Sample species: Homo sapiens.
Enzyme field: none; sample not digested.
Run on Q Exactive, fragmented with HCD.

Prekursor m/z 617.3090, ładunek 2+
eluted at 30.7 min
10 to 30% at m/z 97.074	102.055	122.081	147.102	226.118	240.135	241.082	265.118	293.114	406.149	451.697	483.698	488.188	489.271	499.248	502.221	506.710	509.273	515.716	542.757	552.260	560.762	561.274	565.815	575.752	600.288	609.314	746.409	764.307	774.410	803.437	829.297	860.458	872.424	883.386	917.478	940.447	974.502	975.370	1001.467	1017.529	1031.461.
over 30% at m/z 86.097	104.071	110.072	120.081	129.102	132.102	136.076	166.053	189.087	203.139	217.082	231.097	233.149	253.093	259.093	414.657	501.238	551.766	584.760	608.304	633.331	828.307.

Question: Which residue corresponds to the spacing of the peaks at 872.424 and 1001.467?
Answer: The difference is 129.043, which corresponds to glutamate (E), residue mass 129.043.

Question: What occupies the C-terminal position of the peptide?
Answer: L/I = leucine or isoleucine.

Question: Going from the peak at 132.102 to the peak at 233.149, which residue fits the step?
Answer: Measured gap 101.047 versus residue mass 101.048: a match to threonine (T).

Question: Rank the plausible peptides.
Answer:
1) SEDKKFHETL [99%]

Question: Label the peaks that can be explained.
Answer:
mz,ion
86.097,immonium L/I
102.055,immonium E
110.072,immonium H
120.081,immonium F
132.102,y1
189.087,a2
217.082,b2
233.149,y2
499.248,y4
501.238,b8^2+
509.273,y8^2+
542.757,b9-H2O^2+
551.766,b9^2+
608.304,precursor-H2O^2+
774.410,y6
872.424,b7
1001.467,b8
1017.529,y8

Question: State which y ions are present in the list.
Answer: y1, y2, y4, y6 and y8.

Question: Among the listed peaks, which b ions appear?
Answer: b2, b7, b8 and b9.

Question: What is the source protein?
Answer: HAUS augmin-like complex subunit 4 (HAUS4, Q9H6D7), residues 106 to 115.